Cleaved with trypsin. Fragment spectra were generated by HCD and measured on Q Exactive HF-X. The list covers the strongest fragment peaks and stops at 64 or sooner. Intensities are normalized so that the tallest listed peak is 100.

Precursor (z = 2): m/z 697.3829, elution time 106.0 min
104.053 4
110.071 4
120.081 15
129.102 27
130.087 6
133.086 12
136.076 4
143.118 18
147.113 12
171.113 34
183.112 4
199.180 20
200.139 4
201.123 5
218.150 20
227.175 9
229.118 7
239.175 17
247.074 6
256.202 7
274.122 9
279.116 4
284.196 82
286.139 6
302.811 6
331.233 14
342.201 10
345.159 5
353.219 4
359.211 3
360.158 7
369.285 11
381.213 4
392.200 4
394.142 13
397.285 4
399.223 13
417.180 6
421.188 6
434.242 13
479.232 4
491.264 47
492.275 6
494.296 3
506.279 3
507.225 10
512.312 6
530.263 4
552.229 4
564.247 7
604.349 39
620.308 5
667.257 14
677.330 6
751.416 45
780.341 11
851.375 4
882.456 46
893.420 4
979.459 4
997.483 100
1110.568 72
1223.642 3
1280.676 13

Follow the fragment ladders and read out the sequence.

Precursor m/z 697.3829 at 2+ works out to 1392.751 Da neutral mass.

y ions in order from the C-terminus, measured from water plus a proton (19.018):
y1 147.113: +128.095 = K
y2 218.150: +71.037 = A
y3 331.233: +113.083 = L/I
y4 434.242: +103.009 = C
y5 491.264: +57.022 = G
y6 604.349: +113.085 = L/I
y7 751.416: +147.067 = F
y8 882.456: +131.040 = M
y9 997.483: +115.027 = D
y10 1110.568: +113.085 = L/I
y11 1223.642: +113.074 = L/I
y12 1280.676: +57.034 = G
How far from the last y ion to MH+? 113.08 = L/I

b-ion ladder, read starting at the N-terminus, from a single proton (1.007):
b2 171.113: +170.106 = possibly A + V, or G + L/I (order not shown)
b3 284.196: +113.083 = L/I
b5 512.312: +228.116 = possibly D + L/I, or E + V (order not shown)

Result: LGILDMFLGCIAK, 1392.751 Da (calculated). Telling L from I takes more than these masses.

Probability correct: 99%
Peak annotations: y9 997.48, b3 284.20, y10 1110.57, y5 491.26, y8 882.46, y7 751.42, y6 604.35, b2 171.11, y1-18 129.10, y2 218.15, internal IL-28 199.18, a2 143.12, imm. F 120.08, y3 331.23, internal GILD 399.22, y12 1280.68, internal DMF 394.14, y4 434.24, y1 147.11, internal LDMF 507.23, internal ILD 342.20, internal LGC 274.12, internal IL 227.18, internal LD 229.12, internal LDM 360.16, a3 256.20, y1-17 130.09, internal DM 247.07, b5 512.31, internal FLGC 421.19, internal GCIA 345.16, y2-17 201.12, y2-18 200.14, internal MF 279.12, imm. M 104.05, internal MFL 392.20, b5-18 494.30, y11 1223.64